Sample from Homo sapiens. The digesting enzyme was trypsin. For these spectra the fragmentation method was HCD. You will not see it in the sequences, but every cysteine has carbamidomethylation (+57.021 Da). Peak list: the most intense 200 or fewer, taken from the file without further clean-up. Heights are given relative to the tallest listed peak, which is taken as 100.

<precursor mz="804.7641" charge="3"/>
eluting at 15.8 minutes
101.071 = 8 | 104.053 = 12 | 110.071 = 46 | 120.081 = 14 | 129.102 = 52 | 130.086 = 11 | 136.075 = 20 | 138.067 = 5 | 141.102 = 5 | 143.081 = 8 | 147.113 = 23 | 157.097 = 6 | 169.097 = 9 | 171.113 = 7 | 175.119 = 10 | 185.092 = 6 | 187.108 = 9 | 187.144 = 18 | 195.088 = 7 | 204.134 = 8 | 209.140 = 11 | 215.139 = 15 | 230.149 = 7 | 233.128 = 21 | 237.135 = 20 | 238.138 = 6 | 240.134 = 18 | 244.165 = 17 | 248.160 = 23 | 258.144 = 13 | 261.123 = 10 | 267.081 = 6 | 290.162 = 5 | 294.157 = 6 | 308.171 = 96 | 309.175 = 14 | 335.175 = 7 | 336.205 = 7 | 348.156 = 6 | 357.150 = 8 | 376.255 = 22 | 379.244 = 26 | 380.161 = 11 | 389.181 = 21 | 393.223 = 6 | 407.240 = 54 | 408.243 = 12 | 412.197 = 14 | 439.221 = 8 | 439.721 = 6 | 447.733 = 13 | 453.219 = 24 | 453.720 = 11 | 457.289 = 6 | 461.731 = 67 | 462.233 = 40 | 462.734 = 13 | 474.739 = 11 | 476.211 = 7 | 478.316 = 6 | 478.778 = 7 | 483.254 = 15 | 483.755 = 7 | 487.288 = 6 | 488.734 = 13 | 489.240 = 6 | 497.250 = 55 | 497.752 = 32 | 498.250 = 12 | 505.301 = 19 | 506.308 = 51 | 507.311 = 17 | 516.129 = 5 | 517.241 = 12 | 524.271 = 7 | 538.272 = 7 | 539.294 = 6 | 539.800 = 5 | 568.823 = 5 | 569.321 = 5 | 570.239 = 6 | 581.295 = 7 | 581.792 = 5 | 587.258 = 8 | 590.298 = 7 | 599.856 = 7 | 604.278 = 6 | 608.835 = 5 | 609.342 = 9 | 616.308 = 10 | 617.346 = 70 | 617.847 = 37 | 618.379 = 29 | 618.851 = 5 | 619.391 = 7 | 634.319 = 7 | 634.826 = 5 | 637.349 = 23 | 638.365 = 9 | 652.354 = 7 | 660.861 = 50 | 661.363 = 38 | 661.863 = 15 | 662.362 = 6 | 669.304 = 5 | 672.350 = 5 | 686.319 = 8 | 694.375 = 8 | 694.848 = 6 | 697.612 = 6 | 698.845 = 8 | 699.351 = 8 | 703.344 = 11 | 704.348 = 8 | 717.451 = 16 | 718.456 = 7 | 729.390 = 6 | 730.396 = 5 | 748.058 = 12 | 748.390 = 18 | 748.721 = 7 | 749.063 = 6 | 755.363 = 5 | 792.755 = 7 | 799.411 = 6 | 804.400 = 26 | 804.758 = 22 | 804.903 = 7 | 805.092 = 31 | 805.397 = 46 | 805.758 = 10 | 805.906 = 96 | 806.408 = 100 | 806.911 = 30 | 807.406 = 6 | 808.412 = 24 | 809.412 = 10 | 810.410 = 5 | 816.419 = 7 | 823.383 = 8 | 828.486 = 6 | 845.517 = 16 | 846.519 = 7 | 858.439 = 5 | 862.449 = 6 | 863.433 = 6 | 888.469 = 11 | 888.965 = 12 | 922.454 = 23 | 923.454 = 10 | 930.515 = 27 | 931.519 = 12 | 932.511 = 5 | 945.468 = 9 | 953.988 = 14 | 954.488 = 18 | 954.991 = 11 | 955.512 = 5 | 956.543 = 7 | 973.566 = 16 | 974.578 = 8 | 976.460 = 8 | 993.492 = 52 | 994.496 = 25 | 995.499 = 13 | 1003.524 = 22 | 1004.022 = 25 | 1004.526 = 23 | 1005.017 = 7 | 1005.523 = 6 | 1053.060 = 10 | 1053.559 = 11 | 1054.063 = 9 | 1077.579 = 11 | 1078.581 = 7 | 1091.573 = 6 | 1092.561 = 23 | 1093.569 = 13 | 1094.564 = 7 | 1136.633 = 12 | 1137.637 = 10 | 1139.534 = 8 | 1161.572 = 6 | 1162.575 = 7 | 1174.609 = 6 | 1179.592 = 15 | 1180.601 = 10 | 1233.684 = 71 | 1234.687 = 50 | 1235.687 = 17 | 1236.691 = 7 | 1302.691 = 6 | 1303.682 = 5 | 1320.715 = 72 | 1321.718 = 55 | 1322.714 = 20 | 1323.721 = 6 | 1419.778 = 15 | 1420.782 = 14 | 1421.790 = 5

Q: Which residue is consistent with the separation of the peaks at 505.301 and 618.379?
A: A residue mass of 113.084, that of leucine or isoleucine (L/I), matches the observed gap of 113.078.

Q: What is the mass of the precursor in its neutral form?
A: That works out to 2411.270 Da: (m/z − 1.00728) × 3.

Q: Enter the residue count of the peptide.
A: Residues: 22.

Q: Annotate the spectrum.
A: [(147.113, "y1 +K"), (248.160, "y2 +T"), (376.255, "y3 +K"), (505.301, "y4 +E"), (618.379, "y5 +I"), (717.451, "y6 +V"), (973.566, "y8 +QQ"), (487.288, "y8²⁺"), (1136.633, "y9 +Y"), (568.823, "y9²⁺"), (1233.684, "y10 +P"), (617.346, "y10²⁺"), (1320.715, "y11 +S"), (660.861, "y11²⁺"), (1419.778, "y12 +V"), (888.469, "y16²⁺"), (953.988, "y17²⁺ +M"), (1003.524, "y18²⁺ +V"), (1053.060, "y19²⁺ +V"), (748.058, "y20³⁺ +H"), (171.113, "b2 +LG"), (308.171, "b3 +H"), (407.240, "b4 +V"), (506.308, "b5 +V"), (637.349, "b6 +M"), (694.375, "b7 +G"), (808.412, "b8 +N"), (922.454, "b9 +N"), (461.731, "b9²⁺"), (993.492, "b10 +A"), (497.250, "b10²⁺"), (1092.561, "b11 +V"), (1179.592, "b12 +S"), (590.298, "b12²⁺"), (954.488, "b18²⁺"), (129.102, "y1-H2O"), (130.086, "y1-NH3"), (230.149, "y2-H2O"), (828.486, "y7-NH3"), (956.543, "y8-NH3"), (478.778, "y8-NH3²⁺"), (608.835, "y10-NH3²⁺"), (652.354, "y11-NH3²⁺"), (945.468, "y17-NH3²⁺"), (290.162, "b3-H2O"), (453.219, "b9-NH3²⁺"), (976.460, "b10-NH3"), (488.734, "b10-NH3²⁺"), (538.272, "b11-NH3²⁺"), (1162.575, "b12-NH3"), (581.295, "b12-H2O²⁺"), (379.244, "a4"), (478.316, "a5"), (804.758, "prec³⁺"), (157.097, "SP-CO internal"), (169.097, "VS-H2O internal"), (185.092, "SP internal"), (187.108, "VS internal"), (195.088, "GH internal"), (209.140, "HV-CO internal"), (233.128, "PY-CO internal"), (237.135, "HV internal"), (240.134, "EK-H2O internal"), (258.144, "EK internal"), (261.123, "PY internal"), (294.157, "GHV internal"), (336.205, "HVV internal"), (348.156, "SPY internal"), (357.150, "GNNA internal"), (389.181, "PYQ internal"), (393.223, "GHVV internal"), (476.211, "SPYQ internal"), (517.241, "PYQQ internal"), (616.308, "PYQQV internal"), (729.390, "PYQQVI internal"), (101.071, "imm(Q)"), (104.053, "imm(M)"), (110.071, "imm(H)"), (136.075, "imm(Y)"), (238.138, "HV internal 13C"), (309.175, "b3 13C"), (408.243, "b4 13C"), (453.720, "b9-NH3²⁺ 13C"), (462.233, "b9²⁺ 13C"), (462.734, "b9²⁺ 13C2"), (489.240, "b10-NH3²⁺ 13C"), (497.752, "b10²⁺ 13C"), (498.250, "b10²⁺ 13C2"), (507.311, "b5 13C"), (569.321, "y9²⁺ 13C"), (581.792, "b12-H2O²⁺ 13C"), (617.847, "y10²⁺ 13C"), (661.363, "y11²⁺ 13C"), (661.863, "y11²⁺ 13C2"), (662.362, "y11²⁺ 13C3"), (718.456, "y6 13C"), (730.396, "PYQQVI internal 13C"), (748.390, "y20³⁺ 13C"), (748.721, "y20³⁺ 13C2"), (805.092, "prec³⁺ 13C"), (809.412, "b8 13C"), (810.410, "b8 13C2"), (888.965, "y16²⁺ 13C"), (923.454, "b9 13C"), (954.991, "b18²⁺ 13C"), (974.578, "y8 13C"), (994.496, "b10 13C"), (995.499, "b10 13C2"), (1004.022, "y18²⁺ 13C"), (1004.526, "y18²⁺ 13C2"), (1053.559, "y19²⁺ 13C"), (1054.063, "y19²⁺ 13C2"), (1093.569, "b11 13C"), (1094.564, "b11 13C2"), (1137.637, "y9 13C"), (1180.601, "b12 13C"), (1234.687, "y10 13C"), (1235.687, "y10 13C2"), (1236.691, "y10 13C3"), (1321.718, "y11 13C"), (1322.714, "y11 13C2"), (1323.721, "y11 13C3"), (1420.782, "y12 13C"), (1421.790, "y12 13C2")]

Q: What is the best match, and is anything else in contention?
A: LGHVVMGNNAVSPYQQVIEKTK
Assignment confidence: very high